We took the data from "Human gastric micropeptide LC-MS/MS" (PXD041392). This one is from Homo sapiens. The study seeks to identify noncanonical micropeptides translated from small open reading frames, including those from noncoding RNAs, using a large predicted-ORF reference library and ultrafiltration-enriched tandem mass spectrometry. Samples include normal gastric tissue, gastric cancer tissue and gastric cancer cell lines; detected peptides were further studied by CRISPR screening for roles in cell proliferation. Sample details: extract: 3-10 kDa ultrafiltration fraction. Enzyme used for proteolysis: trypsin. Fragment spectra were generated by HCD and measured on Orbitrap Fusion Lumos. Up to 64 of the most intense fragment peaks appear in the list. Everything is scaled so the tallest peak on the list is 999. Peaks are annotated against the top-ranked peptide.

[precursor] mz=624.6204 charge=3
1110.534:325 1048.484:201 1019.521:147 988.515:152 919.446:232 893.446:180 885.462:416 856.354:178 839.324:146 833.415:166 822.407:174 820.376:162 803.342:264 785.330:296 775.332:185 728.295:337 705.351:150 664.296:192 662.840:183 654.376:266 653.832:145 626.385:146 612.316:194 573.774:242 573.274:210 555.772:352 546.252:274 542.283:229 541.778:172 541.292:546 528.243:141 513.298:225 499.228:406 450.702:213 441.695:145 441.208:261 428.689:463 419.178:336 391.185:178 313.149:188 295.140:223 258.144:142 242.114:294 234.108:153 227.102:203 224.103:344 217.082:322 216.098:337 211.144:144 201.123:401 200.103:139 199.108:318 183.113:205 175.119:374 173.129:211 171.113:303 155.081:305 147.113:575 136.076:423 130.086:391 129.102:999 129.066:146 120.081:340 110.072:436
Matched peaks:
147.113,y(1)
728.295,y(6)
856.354,y(7)
541.292,b(5)
654.376,b(6)
885.462,b(9)
129.102,y(1)-H2O
130.086,y(1)-NH3
664.296,y(6)-CH4SO
839.324,y(7)-NH3
513.298,a(5)
626.385,a(6)
Leading candidate: GRPMVISSGMQSM[+15.9949]DTMK, 65%; GRPMVISSGMQSMDTM[+15.9949]K, 25%
Too few site-determining ions to place the modification firmly.
From protein: N-acetylneuraminate-9-phosphate synthase (NANS, Q9NR45)
Residues: 150-166